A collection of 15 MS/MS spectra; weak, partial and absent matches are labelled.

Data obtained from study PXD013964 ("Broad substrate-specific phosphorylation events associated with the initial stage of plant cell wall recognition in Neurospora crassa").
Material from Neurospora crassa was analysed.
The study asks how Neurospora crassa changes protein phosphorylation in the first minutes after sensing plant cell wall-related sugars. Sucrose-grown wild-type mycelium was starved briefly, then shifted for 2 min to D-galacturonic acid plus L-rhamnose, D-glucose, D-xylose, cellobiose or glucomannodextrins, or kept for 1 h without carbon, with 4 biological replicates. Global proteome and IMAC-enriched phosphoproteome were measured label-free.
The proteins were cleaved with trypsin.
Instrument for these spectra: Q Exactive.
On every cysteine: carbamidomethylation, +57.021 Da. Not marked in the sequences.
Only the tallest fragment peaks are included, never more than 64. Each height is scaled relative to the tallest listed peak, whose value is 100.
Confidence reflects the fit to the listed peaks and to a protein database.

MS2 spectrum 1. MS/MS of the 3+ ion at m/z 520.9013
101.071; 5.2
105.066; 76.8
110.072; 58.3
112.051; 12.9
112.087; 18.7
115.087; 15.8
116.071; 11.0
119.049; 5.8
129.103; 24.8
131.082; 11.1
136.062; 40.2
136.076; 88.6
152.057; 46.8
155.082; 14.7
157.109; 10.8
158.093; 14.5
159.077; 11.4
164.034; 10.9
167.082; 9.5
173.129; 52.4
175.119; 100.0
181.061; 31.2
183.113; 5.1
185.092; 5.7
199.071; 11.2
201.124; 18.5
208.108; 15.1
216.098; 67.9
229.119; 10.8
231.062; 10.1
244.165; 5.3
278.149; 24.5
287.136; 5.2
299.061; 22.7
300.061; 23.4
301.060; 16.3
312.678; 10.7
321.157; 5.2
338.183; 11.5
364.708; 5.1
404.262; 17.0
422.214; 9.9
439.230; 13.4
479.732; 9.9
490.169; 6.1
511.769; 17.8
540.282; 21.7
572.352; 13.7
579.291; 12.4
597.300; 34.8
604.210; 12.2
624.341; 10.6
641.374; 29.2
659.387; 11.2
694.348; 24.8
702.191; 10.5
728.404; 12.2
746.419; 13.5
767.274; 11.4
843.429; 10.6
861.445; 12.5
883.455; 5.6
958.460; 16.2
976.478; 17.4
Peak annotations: y1 = 175.12 | y3 = 404.26 | b2 = 216.10 | b3 = 287.14 | y1-H2O = 157.11 | y1-NH3 = 158.09 | y5-H3PO4 = 572.35 | y6-H3PO4 = 659.39 | y7-H3PO4 = 746.42 | y8-H3PO4 = 861.45 | y9-H3PO4 = 976.48 | b2-NH3 = 199.07 | imm(Q) = 101.07 | imm(R-NH3) = 112.09
Interpretation: SQASLDDSSS[+79.9663]VTKR [90%] or SQASLDDSS[+79.9663]SVTKR [5%]
The peaks do not settle the modification site.
Modifications: phosphorylation on S10
Theoretical neutral mass: 1559.6828 Da
Bond coverage: 4 of 13
Order not fixed by the main ion series: S1-Q2, S4-V11, T12-K13

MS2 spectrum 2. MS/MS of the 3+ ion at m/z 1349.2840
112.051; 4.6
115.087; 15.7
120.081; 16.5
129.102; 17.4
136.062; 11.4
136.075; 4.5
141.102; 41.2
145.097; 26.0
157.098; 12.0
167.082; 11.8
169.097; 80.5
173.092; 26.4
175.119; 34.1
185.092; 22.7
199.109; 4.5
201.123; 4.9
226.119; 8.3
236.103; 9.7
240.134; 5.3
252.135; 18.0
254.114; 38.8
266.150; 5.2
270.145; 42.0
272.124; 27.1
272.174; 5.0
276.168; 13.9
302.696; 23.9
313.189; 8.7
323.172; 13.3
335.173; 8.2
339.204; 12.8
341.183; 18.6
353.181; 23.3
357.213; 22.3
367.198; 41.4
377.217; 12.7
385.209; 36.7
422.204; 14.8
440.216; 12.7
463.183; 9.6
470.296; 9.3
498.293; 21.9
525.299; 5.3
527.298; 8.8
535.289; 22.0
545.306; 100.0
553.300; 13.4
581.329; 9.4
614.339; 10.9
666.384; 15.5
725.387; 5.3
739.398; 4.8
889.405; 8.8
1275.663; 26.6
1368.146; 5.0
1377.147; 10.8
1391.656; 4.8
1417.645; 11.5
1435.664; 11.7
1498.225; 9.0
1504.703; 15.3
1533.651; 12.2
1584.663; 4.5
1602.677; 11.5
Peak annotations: y1 = 175.12 | y2 = 276.17 | y3 = 377.22 | y5 = 545.31 | y15 = 1533.65 | b2 = 173.09 | b3 = 270.15 | b4 = 341.18 | b8 = 725.39 | y5-H2O = 527.30 | y15-H3PO4 = 1435.66 | y16-H2O = 1602.68 | b3-H2O = 252.14 | b4-H2O = 323.17 | a2 = 145.10 | a4 = 313.19 | int APA = 240.13 | int PSS-H2O = 254.11 | int PAP = 266.15 | int PSS = 272.12 | int PAPS = 353.18 | int PSSI = 385.21 | int PAPSS = 440.22 | int PYSD = 463.18 | int PSSII = 498.29 | int PAPSSI = 553.30 | imm(Y) = 136.08
Interpretation: TAPAPSSIITSAPYSDLTETLT[+79.9663]KSPTSSSSSSTS[+79.9663]PATTR [25%] or TAPAPSSIITSAPYSDLTETLTKS[+79.9663]PTSSSS[+79.9663]SSTSPATTR [10%] or TAPAPSSIITSAPYSDLTETLTKSPTSSSS[+79.9663]SSTS[+79.9663]PATTR [5%]
The peaks do not settle the modification site.

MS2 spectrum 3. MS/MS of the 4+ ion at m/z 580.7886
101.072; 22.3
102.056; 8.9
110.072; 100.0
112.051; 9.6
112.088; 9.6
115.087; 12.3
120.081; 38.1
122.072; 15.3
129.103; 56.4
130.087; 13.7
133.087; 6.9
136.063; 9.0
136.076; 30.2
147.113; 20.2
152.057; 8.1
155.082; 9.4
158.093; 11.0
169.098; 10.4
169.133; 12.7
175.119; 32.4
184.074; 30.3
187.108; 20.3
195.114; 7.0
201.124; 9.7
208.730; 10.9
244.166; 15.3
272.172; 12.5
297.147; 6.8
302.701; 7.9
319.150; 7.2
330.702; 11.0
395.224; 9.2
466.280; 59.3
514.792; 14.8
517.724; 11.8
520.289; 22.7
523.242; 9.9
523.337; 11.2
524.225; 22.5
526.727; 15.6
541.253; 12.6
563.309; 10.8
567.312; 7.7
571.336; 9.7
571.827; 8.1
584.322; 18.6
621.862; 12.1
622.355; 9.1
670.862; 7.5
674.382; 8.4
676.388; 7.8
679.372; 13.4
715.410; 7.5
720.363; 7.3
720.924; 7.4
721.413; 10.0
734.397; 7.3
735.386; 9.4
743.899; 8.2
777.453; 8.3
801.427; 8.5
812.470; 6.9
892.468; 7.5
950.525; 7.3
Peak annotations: y1 = 175.12 | y2 = 272.17 | y4 = 466.28 | b5 = 541.25 | y1-NH3 = 158.09 | y9-H3PO4++ = 514.79 | y10-H3PO4++ = 571.34 | y11-H3PO4++ = 621.86 | y12-H3PO4++ = 679.37 | b3-H2O = 319.15 | b5-H2O = 523.24 | b5-NH3 = 524.23 | a1 = 101.07 | imm(H) = 110.07 | imm(R-NH3) = 112.09 | imm(F) = 120.08
Interpretation: QAHFGPVQDTLTVRHS[+79.9663]PPPR [70%] or QAHFGPVQDTLT[+79.9663]VRHSPPPR [15%]
The peaks do not settle the modification site.

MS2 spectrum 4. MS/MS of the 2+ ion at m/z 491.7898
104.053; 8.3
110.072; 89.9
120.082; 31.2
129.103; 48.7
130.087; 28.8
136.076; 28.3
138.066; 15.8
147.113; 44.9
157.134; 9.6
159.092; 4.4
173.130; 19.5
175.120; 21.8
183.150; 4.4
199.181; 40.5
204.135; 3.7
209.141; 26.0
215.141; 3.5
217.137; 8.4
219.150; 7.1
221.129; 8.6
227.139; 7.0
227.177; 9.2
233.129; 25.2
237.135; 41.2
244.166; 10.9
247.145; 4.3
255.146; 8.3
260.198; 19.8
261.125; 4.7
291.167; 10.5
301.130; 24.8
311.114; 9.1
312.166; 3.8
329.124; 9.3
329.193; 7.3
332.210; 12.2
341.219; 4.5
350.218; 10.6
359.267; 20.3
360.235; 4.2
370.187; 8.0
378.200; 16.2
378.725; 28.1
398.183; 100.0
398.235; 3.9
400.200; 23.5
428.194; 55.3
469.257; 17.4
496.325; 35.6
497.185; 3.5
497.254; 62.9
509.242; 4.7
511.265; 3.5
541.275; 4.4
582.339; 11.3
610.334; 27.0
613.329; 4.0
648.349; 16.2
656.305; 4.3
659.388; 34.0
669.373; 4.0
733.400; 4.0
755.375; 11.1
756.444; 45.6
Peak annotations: y1 = 147.11 | y2 = 260.20 | y3 = 359.27 | y4 = 496.33 | y5 = 659.39 | y6 = 756.44 | y6++ = 378.73 | b2 = 227.14 | y1-H2O = 129.10 | y1-NH3 = 130.09 | int HVL = 350.22 | int PYH = 398.18 | int YHV = 400.20 | int PYHV = 497.25 | int LPYH = 511.27 | int PYHVL = 610.33 | imm(H) = 110.07 | imm(Y) = 136.08
Interpretation: [+42.0106]-ALPYHVLK [99%]
Modifications: acetylation on the N-terminus
Theoretical neutral mass: 981.5648 Da
Bond coverage: 6 of 7
Order not fixed by the main ion series: A1-L2

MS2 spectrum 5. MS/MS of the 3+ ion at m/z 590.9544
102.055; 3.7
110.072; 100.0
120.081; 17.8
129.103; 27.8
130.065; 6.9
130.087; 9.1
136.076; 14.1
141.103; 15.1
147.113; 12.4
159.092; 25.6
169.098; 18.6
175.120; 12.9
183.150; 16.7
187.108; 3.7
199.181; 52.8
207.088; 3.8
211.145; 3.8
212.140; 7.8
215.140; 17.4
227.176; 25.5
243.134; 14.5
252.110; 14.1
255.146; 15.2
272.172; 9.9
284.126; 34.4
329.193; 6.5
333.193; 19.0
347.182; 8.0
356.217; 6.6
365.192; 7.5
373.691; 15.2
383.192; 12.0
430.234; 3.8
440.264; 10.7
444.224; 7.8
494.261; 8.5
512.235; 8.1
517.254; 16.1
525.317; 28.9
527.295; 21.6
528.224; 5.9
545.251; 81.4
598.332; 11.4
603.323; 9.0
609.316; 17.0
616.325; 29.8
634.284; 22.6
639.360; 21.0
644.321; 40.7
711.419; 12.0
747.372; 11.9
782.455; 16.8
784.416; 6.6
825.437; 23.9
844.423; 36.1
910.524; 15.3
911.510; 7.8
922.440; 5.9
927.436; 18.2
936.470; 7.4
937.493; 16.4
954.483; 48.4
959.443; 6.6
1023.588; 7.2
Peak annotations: y1 = 147.11 | y2 = 333.19 | y5 = 634.28 | y6 = 747.37 | y7 = 844.42 | y8 = 959.44 | b5 = 545.25 | b6 = 644.32 | b9 = 927.44 | y1-H2O = 129.10 | y1-NH3 = 130.09 | y3-H2O = 444.22 | b5-NH3 = 528.22 | a5 = 517.25 | a6 = 616.33 | int PAD = 284.13 | int VPAD = 383.19 | int PADPL = 494.26 | int PLGDE = 512.24 | imm(E) = 102.06 | imm(W) = 159.09
Interpretation: RMGAEVPADPLGDEWK [99%]
Modifications: none
Theoretical neutral mass: 1769.8407 Da
Bond coverage: 8 of 15
Order not fixed by the main ion series: R1-E5, P7-A8, G12-E14

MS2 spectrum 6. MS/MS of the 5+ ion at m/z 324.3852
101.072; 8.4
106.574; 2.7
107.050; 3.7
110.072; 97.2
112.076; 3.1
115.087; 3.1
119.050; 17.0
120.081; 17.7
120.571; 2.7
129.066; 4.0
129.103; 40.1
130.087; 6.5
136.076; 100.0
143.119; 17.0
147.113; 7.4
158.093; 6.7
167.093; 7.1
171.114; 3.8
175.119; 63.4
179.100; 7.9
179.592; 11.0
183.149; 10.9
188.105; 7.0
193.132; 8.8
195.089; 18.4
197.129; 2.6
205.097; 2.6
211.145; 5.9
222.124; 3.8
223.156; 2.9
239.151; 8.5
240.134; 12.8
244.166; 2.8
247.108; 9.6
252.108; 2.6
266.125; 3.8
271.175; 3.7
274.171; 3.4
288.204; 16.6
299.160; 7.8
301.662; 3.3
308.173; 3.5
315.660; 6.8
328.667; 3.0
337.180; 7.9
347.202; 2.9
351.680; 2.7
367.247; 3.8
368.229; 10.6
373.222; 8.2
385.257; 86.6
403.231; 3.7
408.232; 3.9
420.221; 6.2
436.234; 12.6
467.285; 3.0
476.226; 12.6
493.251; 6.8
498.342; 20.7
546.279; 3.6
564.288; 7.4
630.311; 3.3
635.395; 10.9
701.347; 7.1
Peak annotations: y1 = 175.12 | y2 = 288.20 | y3 = 385.26 | y3++ = 193.13 | y4 = 498.34 | y5 = 635.40 | y8++ = 467.29 | b3 = 420.22 | y1-NH3 = 158.09 | y2-NH3 = 271.18 | y3-H2O = 367.25 | y3-NH3 = 368.23 | b2-H2O = 239.15 | b2-NH3 = 240.13 | b2-H2O++ = 120.08 | b2-NH3++ = 120.57 | int AG = 129.07 | int GL-CO = 143.12 | int GH-CO = 167.09 | int GL = 171.11 | int LP-CO = 183.15 | int GH = 195.09 | int LP = 211.15 | int GHG = 252.11 | int QH = 266.13 | int HGL = 308.17 | int HGLQ = 436.23 | imm(Q) = 101.07 | imm(H) = 110.07 | imm(Y) = 136.08
Interpretation: KQYAGHGLQHLPLR [99%]
Modifications: none
Theoretical neutral mass: 1616.8899 Da
Bond coverage: 7 of 13
Order not fixed by the main ion series: K1-Y3, A4-H6, G7-Q9

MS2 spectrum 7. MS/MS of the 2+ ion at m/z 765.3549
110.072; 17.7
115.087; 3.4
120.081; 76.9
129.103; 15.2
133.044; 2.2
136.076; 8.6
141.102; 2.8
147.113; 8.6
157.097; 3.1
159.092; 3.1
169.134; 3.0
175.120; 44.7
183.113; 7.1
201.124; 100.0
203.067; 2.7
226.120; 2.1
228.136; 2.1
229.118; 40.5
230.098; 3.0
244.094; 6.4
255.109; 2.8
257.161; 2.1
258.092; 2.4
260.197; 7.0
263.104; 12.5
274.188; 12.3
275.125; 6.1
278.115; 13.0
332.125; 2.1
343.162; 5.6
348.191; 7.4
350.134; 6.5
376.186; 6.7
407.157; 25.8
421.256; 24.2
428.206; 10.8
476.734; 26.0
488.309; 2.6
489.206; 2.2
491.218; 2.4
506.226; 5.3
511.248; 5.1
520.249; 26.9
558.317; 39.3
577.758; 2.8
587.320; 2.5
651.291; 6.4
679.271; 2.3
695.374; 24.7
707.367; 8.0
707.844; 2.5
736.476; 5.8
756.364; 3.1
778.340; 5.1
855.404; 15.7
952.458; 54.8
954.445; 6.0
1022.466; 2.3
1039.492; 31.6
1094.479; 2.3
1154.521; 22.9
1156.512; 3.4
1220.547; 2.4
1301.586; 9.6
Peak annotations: y1 = 175.12 | y2 = 274.19 | y3 = 421.26 | y4 = 558.32 | y5 = 695.37 | y6 = 855.40 | y6++ = 428.21 | y7 = 952.46 | y7++ = 476.73 | y8 = 1039.49 | y8++ = 520.25 | y9 = 1154.52 | y9++ = 577.76 | y10 = 1301.59 | y10++ = 651.29 | y11++ = 707.84 | b2 = 229.12 | b3 = 376.19 | b4 = 491.22 | y2-NH3 = 257.16 | y8-NH3 = 1022.47 | y8-H2O++ = 511.25 | a2 = 201.12 | a3 = 348.19 | int DS = 203.07 | int PC-CO = 230.10 | int PC = 258.09 | int FD = 263.10 | int HH = 275.13 | int FDS-H2O = 332.13 | int FDS = 350.13 | imm(H) = 110.07 | imm(F) = 120.08 | imm(C(cam)) = 133.04
Interpretation: DLFDSPCHHFVR [99%]
Modifications: only the fixed ones
Theoretical neutral mass: 1528.6881 Da
Bond coverage: 11 of 11
Order not fixed by the main ion series: none

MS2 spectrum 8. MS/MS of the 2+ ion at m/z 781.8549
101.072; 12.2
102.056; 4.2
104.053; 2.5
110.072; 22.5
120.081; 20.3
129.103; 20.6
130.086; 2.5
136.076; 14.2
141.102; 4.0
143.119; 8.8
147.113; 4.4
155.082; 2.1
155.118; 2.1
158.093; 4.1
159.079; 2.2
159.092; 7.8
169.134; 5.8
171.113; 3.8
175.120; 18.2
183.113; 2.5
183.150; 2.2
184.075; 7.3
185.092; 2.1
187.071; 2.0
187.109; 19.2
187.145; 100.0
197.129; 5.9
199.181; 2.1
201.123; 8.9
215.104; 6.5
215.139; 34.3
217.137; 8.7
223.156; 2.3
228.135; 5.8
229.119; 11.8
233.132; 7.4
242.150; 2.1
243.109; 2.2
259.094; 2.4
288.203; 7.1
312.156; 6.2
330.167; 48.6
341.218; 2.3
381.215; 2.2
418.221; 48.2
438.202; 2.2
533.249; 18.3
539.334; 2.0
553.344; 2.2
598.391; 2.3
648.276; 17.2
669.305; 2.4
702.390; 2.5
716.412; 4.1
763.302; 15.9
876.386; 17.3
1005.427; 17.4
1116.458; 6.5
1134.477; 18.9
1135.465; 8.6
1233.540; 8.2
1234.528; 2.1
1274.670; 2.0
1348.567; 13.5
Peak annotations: y1 = 175.12 | y3 = 418.22 | y4 = 533.25 | y5 = 648.28 | y6 = 763.30 | y7 = 876.39 | y8 = 1005.43 | y9 = 1134.48 | y10 = 1233.54 | y11 = 1348.57 | b2 = 215.14 | b3 = 330.17 | y1-NH3 = 158.09 | y9-H2O = 1116.46 | b2-H2O = 197.13 | b3-H2O = 312.16 | b6-H2O = 669.31 | a2 = 187.15 | int DV-CO = 187.11 | int LD-CO = 201.12 | int DV = 215.10 | int LD = 229.12 | int EE = 259.09 | imm(E) = 102.06 | imm(W) = 159.09
Interpretation: TLDVEELDDDGWR [99%]
Modifications: none
Theoretical neutral mass: 1561.6896 Da
Bond coverage: 10 of 12
Order not fixed by the main ion series: T1-L2, G11-W12

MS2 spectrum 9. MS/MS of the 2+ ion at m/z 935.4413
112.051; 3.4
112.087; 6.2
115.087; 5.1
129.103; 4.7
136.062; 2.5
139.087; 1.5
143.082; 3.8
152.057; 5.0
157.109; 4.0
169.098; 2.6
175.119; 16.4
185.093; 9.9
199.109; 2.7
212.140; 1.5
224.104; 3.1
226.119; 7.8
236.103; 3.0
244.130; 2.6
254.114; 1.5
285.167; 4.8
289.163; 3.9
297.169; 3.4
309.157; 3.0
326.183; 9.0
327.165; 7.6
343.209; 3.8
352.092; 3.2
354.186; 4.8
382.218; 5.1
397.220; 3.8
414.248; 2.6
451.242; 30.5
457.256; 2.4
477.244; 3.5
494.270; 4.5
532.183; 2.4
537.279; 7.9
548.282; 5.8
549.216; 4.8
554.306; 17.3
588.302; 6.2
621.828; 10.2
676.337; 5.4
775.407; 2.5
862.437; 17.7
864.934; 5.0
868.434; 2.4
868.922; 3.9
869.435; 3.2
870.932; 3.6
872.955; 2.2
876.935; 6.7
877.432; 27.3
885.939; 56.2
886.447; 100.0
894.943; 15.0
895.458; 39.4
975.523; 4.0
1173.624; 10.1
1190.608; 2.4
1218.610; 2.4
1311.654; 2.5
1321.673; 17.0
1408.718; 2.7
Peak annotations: y1 = 175.12 | y4 = 457.26 | y5 = 554.31 | y12 = 1321.67 | b3 = 226.12 | b4 = 382.22 | b5 = 549.22 | y1-H2O = 157.11 | y2-H2O = 285.17 | y5-NH3 = 537.28 | b5-H3PO4 = 451.24 | b12-H3PO4 = 1218.61 | p-H3PO4++ = 886.45 | imm(R-NH3) = 112.09
Interpretation: AGPRS[+79.9663]PPQMNSIPPGQR [90%]
Modifications: phosphorylation on S5
Theoretical neutral mass: 1868.8717 Da
Bond coverage: 6 of 16
Order not fixed by the main ion series: A1-P3, P6-I12, P14-Q16

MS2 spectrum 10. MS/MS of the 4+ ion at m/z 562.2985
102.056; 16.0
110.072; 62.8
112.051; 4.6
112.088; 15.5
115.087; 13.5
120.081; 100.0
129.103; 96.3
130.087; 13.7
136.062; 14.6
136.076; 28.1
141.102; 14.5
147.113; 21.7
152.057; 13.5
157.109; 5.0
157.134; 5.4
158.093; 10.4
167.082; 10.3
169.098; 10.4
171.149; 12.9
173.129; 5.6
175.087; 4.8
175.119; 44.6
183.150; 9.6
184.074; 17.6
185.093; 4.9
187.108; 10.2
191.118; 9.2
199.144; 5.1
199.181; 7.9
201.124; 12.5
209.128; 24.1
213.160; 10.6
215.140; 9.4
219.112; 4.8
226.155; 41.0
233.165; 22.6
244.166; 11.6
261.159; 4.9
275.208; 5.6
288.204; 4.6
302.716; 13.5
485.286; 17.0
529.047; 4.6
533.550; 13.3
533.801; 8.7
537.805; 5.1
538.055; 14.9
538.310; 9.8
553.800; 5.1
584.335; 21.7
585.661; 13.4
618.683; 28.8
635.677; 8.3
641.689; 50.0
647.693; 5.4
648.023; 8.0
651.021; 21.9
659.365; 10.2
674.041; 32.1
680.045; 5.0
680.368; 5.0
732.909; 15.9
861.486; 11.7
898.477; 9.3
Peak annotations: y1 = 175.12 | y5 = 485.29 | y12++ = 584.34 | y18+++ = 585.66 | y19+++ = 618.68 | b2 = 226.16 | y1-H2O = 157.11 | y1-NH3 = 158.09 | y15-NH3++ = 732.91 | b2-NH3 = 209.13 | p-H3PO4++++ = 537.81 | imm(R-NH3) = 112.09
Interpretation: KPS[+79.9663]VSSVGTRPSIGATRPVGGR [30%] or KPSVSS[+79.9663]VGTRPSIGATRPVGGR [25%] or KPSVS[+79.9663]SVGTRPSIGATRPVGGR [20%] or KPSVSSVGT[+79.9663]RPSIGATRPVGGR [5%]
The peaks do not settle the modification site.

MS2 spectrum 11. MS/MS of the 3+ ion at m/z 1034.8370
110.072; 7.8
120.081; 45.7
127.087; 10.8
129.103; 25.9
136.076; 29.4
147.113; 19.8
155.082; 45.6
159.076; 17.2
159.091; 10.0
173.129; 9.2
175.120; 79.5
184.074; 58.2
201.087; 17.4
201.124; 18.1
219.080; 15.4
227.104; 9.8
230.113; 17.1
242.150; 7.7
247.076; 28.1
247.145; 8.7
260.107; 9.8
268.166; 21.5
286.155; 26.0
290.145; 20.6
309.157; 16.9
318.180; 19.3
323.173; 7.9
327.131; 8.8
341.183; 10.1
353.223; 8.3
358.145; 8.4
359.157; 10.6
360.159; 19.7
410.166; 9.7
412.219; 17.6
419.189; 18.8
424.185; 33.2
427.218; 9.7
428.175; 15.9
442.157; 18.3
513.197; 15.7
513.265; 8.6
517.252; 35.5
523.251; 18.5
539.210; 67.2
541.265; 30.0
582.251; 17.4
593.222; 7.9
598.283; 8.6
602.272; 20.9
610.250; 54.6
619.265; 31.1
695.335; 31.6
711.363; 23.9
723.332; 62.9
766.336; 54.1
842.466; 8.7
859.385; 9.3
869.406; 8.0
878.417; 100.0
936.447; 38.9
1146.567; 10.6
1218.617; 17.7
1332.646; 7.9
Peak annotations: y1 = 175.12 | y2 = 290.15 | y3 = 419.19 | y5 = 619.27 | y6 = 766.34 | y8 = 936.45 | y9++ = 517.25 | y10 = 1146.57 | y12 = 1332.65 | y16++ = 878.42 | b2 = 159.08 | b3 = 230.11 | b4 = 359.16 | b9 = 842.47 | y16-H2O++ = 869.41 | b5-H2O = 428.18 | b6-H2O = 541.27 | b8-H2O = 711.36 | int IPG = 268.17 | int PPN = 309.16 | int GLF = 318.18 | int QPP = 323.17 | int PND = 327.13 | int PPND = 424.19 | int PNDD = 442.16 | int PNDDA = 513.20 | int PPNDD = 539.21 | int PPNDDA = 610.25 | imm(F) = 120.08
Interpretation: SAAESIIGLFVMQPPNDDAIPGLFAEEDR [99%]
Modifications: none
Theoretical neutral mass: 3101.5016 Da
Bond coverage: 14 of 28
Order not fixed by the main ion series: S1-A2, S5-L9, F10-Q13, P14-D17, D18-A19, G22-L23, A25-E26

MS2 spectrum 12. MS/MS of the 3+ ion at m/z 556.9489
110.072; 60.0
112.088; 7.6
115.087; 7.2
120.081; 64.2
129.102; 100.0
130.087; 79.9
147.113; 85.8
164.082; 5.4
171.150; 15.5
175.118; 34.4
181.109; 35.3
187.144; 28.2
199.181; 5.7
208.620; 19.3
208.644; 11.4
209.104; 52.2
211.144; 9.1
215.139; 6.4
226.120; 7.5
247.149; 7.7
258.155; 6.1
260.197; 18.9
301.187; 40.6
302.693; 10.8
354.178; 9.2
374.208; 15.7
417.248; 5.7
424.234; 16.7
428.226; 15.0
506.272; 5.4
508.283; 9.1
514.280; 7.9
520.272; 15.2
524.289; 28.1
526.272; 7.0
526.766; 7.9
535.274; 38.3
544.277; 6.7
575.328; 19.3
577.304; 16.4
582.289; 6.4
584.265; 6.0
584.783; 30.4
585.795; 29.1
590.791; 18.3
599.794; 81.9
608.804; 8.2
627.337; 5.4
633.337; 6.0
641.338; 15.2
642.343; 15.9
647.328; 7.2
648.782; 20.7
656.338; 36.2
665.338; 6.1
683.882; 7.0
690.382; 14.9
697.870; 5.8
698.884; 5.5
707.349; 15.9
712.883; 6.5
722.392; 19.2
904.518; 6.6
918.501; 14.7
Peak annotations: y1 = 147.11 | y2 = 260.20 | y3++ = 187.14 | b2 = 258.16 | b9++ = 584.27 | b10++ = 648.78 | y1-H2O = 129.10 | y1-NH3 = 130.09 | b4-H3PO4 = 428.23 | b9-H3PO4++ = 535.27 | b10-H3PO4++ = 599.79 | b11-H3PO4++ = 656.34 | b12-H3PO4++ = 712.88 | p-H3PO4+++ = 524.29 | imm(R-NH3) = 112.09
Interpretation: RTS[+79.9663]TQERLDEILK [65%] or RTST[+79.9663]QERLDEILK [30%]
The peaks do not settle the modification site.

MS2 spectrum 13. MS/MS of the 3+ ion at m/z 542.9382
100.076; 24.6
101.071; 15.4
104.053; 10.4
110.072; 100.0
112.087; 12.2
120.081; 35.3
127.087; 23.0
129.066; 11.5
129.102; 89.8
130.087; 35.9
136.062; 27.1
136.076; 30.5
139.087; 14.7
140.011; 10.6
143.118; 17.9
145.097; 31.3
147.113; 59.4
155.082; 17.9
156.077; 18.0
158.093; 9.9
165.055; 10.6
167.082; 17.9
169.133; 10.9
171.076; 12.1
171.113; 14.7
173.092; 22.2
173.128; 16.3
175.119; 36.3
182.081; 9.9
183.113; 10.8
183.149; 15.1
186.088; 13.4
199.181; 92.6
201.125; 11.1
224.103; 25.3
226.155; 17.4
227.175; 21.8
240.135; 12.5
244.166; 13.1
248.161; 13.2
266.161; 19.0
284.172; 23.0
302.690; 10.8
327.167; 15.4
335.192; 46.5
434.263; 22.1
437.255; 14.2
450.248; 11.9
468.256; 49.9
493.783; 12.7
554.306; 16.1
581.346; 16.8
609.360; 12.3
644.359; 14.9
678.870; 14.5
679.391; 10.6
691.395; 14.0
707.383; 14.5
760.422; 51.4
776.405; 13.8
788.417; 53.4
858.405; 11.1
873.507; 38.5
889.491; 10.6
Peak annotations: y1 = 147.11 | y2 = 284.17 | y4 = 468.26 | y5 = 581.35 | y11++ = 644.36 | b2 = 173.09 | y1-H2O = 129.10 | y1-NH3 = 130.09 | y2-H2O = 266.16 | y4-H2O = 450.25 | y12-H3PO4++ = 678.87 | b2-H2O = 155.08 | a2 = 145.10 | int PVRQPE = 707.38 | imm(Q) = 101.07 | imm(H) = 110.07 | imm(R-NH3) = 112.09
Interpretation: ATS[+79.9663]PVRQPELPSHK [90%]
Modifications: phosphorylation on S3
Theoretical neutral mass: 1625.7927 Da
Bond coverage: 6 of 13
Order not fixed by the main ion series: A1-T2, P4-E9, P11-S12

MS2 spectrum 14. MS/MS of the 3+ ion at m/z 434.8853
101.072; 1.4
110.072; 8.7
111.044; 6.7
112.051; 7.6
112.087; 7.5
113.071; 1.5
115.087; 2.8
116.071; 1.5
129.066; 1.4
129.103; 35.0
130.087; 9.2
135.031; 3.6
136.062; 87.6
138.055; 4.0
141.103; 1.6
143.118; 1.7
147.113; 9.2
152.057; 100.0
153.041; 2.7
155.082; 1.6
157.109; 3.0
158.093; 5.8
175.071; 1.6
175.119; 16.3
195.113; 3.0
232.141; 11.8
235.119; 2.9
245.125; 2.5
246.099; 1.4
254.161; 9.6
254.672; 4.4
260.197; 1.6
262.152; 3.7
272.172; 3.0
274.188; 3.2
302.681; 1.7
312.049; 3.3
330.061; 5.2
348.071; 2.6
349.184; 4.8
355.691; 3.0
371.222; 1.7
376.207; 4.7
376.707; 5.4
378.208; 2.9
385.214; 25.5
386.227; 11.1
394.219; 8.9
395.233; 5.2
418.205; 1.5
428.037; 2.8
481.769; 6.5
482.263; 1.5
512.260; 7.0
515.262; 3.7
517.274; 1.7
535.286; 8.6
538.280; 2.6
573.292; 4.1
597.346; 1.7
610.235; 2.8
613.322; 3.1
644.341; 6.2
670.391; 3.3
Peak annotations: y1 = 175.12 | y2 = 262.15 | y3 = 349.18 | y5 = 535.29 | b2++ = 129.10 | y1-H2O = 157.11 | y1-NH3 = 158.09 | y2-NH3 = 245.13 | y4-H2O = 418.21 | y5-H2O = 517.27 | b7-H3PO4 = 670.39 | imm(R-NH3) = 112.09
Interpretation: KKSVSS[+79.9663]AVSSSR [35%] or KKSVS[+79.9663]SAVSSSR [30%] or KKS[+79.9663]VSSAVSSSR [15%] or KKSVSSAVS[+79.9663]SSR [5%]
The peaks do not settle the modification site.

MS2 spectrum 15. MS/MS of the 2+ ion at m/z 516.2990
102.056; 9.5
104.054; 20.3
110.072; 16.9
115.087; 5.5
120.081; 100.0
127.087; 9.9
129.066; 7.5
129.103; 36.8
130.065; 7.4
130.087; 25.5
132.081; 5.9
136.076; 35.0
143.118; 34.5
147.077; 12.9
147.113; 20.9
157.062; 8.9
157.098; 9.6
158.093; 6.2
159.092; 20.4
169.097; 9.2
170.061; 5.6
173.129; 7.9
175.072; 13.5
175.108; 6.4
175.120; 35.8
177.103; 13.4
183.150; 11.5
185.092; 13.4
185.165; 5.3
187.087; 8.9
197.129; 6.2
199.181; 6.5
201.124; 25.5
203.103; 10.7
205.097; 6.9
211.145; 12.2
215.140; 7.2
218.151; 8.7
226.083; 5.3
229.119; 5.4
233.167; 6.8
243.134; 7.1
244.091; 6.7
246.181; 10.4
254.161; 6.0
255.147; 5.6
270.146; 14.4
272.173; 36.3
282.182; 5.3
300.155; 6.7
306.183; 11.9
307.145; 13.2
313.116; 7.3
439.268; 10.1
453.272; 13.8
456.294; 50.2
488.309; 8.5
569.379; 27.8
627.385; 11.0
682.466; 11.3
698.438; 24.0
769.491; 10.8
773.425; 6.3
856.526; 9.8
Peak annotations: y1 = 147.11 | y2 = 246.18 | y4 = 488.31 | b2 = 203.10 | y1-H2O = 129.10 | y1-NH3 = 130.09 | b2-H2O = 185.09 | a2 = 175.11 | imm(E) = 102.06 | imm(M) = 104.05
Interpretation: TTMPILEVK [90%]
Modifications: none
Theoretical neutral mass: 1030.5733 Da
Bond coverage: 4 of 8
Order not fixed by the main ion series: M3-I5, L6-E7
Likely also present: SSSSLLPALR, 2+, precursor 515.80. Ions: b2 = 175.07 | y1 = 175.12 | y4 = 456.29 | y5 = 569.38 | y6 = 682.47 | y7 = 769.49 | y8 = 856.53